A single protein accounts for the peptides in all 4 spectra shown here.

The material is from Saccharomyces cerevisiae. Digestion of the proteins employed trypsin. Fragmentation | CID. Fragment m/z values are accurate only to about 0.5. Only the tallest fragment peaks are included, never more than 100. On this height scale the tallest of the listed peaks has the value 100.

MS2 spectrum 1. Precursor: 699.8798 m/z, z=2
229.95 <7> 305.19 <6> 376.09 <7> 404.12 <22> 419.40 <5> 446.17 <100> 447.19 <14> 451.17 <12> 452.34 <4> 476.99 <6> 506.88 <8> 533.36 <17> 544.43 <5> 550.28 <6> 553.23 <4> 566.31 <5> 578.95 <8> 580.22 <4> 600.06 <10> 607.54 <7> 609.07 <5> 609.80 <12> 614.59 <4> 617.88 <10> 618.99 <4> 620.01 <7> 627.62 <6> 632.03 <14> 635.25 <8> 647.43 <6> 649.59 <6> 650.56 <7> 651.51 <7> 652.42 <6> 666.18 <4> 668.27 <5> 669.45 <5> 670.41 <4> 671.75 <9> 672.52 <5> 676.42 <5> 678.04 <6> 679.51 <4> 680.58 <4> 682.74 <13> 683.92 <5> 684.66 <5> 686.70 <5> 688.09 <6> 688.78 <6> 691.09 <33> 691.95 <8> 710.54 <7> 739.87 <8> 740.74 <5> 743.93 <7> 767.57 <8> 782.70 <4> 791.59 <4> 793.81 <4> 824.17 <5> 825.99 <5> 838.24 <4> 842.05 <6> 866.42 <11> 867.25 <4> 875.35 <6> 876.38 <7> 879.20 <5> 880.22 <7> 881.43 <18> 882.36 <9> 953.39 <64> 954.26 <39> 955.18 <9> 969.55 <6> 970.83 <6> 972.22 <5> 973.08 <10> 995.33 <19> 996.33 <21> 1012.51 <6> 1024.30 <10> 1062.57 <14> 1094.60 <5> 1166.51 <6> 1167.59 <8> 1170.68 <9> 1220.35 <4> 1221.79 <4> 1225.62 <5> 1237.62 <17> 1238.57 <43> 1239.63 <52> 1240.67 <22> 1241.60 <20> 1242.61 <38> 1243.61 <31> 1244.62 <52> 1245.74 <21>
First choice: [iTRAQ8plex]-VESFADALSR - 95%
Assigned peaks: 446.17 (y4) | 632.03 (y6) | 866.42 (y8) | 995.33 (y9) | 404.12 (b1) | 533.36 (b2) | 767.57 (b4) | 838.24 (b5) | 953.39 (b6) | 1024.30 (b7) | 691.09 (precursor-H2O++) | 447.19 (y4 iso1) | 867.25 (y8 iso1) | 954.26 (b6 iso1)

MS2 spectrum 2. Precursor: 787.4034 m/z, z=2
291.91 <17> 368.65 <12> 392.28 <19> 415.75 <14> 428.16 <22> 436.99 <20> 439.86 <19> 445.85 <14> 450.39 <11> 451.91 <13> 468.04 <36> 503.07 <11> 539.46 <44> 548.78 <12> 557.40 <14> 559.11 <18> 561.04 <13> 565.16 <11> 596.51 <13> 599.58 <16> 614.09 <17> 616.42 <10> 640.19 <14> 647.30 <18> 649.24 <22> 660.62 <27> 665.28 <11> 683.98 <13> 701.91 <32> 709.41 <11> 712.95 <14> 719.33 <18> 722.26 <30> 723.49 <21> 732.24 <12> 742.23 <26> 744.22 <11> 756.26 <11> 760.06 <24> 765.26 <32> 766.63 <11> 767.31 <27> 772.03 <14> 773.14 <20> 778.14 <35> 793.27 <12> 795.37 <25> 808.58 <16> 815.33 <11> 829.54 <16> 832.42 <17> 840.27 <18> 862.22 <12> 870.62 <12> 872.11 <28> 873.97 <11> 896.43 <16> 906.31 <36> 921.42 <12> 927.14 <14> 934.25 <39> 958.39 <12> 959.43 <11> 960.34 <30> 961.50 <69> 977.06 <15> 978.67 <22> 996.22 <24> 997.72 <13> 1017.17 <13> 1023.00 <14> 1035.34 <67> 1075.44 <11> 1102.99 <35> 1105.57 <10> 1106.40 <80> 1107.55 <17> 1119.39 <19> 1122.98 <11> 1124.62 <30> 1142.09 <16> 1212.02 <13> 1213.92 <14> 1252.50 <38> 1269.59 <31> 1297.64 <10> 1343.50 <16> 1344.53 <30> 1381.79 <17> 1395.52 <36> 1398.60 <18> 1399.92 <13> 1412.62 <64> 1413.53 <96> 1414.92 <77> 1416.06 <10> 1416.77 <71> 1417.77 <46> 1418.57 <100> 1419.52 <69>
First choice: [iTRAQ8plex]-YATSYAYQFR - 99%
Assigned peaks: 934.25 (y7) | 1035.34 (y8) | 1106.40 (y9) | 468.04 (b1) | 640.19 (b3) | 961.50 (b6) | 1124.62 (b7) | 1252.50 (b8) | 709.41 (b4-H2O) | 778.14 (precursor-H2O++) | 1107.55 (y9 iso1)

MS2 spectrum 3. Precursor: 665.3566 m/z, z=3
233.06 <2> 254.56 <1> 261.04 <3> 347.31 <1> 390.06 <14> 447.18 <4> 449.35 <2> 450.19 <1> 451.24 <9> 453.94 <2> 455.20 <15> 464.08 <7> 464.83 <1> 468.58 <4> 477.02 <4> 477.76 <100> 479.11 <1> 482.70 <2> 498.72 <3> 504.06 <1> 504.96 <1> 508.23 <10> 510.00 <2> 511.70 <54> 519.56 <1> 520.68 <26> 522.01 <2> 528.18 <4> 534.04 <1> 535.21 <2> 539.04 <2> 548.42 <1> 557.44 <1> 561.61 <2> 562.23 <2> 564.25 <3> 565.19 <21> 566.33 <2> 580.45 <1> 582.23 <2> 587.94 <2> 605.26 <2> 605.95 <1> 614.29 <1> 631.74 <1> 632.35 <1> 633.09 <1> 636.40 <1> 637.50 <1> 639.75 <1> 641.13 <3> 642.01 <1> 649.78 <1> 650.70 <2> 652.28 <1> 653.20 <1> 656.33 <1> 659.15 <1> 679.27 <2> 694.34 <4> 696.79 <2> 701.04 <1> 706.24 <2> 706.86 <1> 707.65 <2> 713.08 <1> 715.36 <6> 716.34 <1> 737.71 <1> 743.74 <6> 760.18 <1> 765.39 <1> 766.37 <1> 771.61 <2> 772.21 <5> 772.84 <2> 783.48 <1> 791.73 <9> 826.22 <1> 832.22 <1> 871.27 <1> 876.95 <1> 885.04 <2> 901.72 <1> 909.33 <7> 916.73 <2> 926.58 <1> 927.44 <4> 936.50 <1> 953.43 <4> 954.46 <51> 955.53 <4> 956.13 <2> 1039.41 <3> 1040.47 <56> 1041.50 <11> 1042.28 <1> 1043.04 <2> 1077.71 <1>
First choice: [iTRAQ8plex]-DVC[Carbamidomethyl]FTIPYEGGK[iTRAQ8plex] - 99%
Assigned peaks: 451.24 (y1) | 508.23 (y2) | 565.19 (y3) | 694.34 (y4) | 954.46 (y6) | 477.76 (y6++) | 927.44 (b5) | 1040.47 (b6) | 520.68 (b6++) | 650.70 (b8++) | 715.36 (b9++) | 743.74 (b10++) | 772.21 (b11++) | 909.33 (b5-H2O) | 511.70 (b6-H2O++) | 566.33 (y3 iso1) | 955.53 (y6 iso1) | 1041.50 (b6 iso1)

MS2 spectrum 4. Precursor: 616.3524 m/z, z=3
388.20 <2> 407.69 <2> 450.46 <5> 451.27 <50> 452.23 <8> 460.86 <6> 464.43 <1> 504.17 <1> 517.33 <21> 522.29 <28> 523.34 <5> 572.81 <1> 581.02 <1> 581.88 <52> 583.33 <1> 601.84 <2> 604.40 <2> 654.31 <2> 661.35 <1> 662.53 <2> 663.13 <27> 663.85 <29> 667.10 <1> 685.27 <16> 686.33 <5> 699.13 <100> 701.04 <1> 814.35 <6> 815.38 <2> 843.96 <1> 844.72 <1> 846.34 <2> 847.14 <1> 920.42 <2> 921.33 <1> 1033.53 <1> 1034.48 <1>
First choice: [iTRAQ8plex]-GLDASTALEYAK[iTRAQ8plex] - 99%
Assigned peaks: 451.27 (y1) | 522.29 (y2) | 685.27 (y3) | 814.35 (y4) | 920.42 (b7) | 460.86 (b7++) | 1033.53 (b8) | 517.33 (b8++) | 581.88 (b9++) | 663.85 (b10++) | 699.13 (b11++) | 452.23 (y1 iso1) | 523.34 (y2 iso1) | 686.33 (y3 iso1) | 815.38 (y4 iso1) | 921.33 (b7 iso1)

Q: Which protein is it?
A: Protein SNQ2 (SNQ2, P32568).